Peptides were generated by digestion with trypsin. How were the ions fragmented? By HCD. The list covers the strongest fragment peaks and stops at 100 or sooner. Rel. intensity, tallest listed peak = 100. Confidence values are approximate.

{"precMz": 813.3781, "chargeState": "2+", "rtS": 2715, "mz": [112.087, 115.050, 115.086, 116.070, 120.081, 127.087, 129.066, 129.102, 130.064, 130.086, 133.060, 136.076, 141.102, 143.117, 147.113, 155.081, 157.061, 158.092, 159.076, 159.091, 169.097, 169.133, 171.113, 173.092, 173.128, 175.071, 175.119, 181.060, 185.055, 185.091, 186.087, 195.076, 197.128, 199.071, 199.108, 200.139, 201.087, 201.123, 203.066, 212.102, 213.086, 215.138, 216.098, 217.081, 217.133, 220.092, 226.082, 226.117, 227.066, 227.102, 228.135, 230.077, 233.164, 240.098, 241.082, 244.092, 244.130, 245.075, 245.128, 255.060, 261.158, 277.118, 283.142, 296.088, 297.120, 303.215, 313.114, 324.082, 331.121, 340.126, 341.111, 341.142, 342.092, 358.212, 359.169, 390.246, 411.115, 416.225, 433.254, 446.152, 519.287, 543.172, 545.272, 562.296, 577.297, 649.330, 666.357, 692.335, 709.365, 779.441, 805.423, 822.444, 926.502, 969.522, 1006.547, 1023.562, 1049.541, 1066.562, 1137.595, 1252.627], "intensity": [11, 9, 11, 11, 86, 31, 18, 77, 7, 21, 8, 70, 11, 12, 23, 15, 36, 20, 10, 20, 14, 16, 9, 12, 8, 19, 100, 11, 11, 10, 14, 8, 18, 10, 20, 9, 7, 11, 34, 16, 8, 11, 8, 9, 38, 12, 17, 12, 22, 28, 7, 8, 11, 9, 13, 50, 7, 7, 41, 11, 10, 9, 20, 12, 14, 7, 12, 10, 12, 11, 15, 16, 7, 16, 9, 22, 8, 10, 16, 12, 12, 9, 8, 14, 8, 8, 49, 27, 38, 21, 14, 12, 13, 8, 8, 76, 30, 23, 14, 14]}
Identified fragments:
y1 +R 175.119
y3 +SK(carb) 433.254
y4 +E 562.296
y5 +F 709.365
y6 +I 822.444
y7 +F 969.522
y8 +P 1066.562
b2 +SD 203.066
b3 +Q 331.121
b4 +D 446.152
y1-17 158.092
y3-17 416.225
y4-17 545.272
y5-17 692.335
y6-17 805.423
y8-17 1049.541
b2-18 185.055
b3-18 313.114
b5-17 543.172
a2 175.071
internal PFI 358.212
internal NPF 359.169
Imm-R-17 112.087
Imm-F 120.081
Assignment: SDQDNPFIFESK(carb)R
Probability: 0.70
Other possibilities: none close
Precursor neutral mass: 1624.742 Da